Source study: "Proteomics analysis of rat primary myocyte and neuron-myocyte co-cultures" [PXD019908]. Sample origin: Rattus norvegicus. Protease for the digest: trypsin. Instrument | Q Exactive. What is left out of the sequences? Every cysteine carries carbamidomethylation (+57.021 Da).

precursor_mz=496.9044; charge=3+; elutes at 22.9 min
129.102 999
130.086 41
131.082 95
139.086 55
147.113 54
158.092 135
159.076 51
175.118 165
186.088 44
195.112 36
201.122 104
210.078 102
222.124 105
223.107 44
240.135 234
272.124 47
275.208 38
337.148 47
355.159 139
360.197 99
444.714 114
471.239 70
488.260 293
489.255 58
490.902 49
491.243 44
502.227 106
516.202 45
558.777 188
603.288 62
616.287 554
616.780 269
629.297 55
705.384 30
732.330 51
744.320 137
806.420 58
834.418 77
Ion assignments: 175.12 [y1]; 360.20 [y3]; 488.26 [y4]; 603.29 [y5]; 732.33 [y6]; 444.71 [y7²⁺]; 502.23 [y8²⁺]; 558.78 [y9²⁺]; 616.29 [y10²⁺]; 158.09 [y1-NH3]; 471.24 [y4-NH3]; 240.14 [b2-H2O]; 355.16 [b3-H2O]; 490.90 [p-H2O³⁺]; 186.09 [internal-QG]; 516.20 [internal-DRED]
Candidates: {"EKDLDREDQGQR": "confident"}
Modified residues: none
Molecular formula: C58H97N21O25
Theoretical neutral mass: 1487.6964 Da
Error: -3.4 ppm
Share of listed intensity explained: 48%
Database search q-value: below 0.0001
Observed mass: 1487.691 Da
Residues whose order the peaks leave open: E1-K2, G10-Q11